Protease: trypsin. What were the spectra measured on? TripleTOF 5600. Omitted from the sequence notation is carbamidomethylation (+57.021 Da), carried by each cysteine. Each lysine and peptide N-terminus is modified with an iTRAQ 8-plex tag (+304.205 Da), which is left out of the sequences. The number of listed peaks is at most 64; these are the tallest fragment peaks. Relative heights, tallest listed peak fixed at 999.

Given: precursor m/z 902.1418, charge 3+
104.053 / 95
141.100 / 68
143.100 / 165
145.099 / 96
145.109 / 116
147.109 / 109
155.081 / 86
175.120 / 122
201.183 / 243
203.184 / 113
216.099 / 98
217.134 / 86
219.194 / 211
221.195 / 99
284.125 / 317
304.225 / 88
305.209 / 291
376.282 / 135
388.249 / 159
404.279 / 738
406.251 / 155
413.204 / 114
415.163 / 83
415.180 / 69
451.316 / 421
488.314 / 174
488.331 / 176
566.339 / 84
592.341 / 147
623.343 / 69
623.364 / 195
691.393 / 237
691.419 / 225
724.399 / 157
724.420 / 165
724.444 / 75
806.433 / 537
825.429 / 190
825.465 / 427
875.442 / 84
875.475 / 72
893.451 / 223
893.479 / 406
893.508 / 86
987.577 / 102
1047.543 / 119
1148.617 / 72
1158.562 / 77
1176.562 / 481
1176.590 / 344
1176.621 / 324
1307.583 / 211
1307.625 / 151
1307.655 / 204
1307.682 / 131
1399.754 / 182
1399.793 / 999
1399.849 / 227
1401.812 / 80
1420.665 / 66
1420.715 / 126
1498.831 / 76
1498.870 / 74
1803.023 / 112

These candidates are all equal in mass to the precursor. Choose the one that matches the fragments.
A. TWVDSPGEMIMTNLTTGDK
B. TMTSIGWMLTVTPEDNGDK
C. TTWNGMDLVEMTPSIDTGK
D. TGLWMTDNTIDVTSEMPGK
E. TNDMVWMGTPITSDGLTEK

(A)

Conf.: near certain
Peak annotations:
806.433	b4
825.465	y5
451.316	y1
893.479	b5
1176.590	b8
284.125	internal-PGE
691.419	b3
623.364	y3
724.420	y4
1307.625	b9
592.341	b2
1420.715	b10
1047.543	b7
104.053	imm. M
875.442	b5-H2O
566.339	y2
415.163	internal-PGEM
1158.562	b8-H2O